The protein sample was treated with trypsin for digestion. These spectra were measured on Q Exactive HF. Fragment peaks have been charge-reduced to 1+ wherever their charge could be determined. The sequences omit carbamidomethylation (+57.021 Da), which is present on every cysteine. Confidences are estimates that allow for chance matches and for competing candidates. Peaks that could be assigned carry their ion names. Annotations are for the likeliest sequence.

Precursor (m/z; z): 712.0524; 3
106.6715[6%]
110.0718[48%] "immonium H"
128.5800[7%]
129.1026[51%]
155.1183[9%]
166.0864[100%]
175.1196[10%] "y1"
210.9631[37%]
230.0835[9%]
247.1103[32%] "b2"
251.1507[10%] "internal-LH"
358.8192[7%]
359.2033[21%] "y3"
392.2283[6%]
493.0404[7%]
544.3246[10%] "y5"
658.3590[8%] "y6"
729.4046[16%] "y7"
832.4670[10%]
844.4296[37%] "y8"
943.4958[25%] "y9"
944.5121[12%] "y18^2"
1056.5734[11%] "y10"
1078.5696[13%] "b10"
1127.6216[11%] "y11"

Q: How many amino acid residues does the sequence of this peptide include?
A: Residues: 20.

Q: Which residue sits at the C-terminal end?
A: The residue is arginine (R).

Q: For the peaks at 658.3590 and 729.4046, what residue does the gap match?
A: With a residue mass of 71.0371, alanine (A) matches the gap of 71.0456.

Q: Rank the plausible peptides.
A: VM(ox)PLHISNVALVDANGKPSR [secure]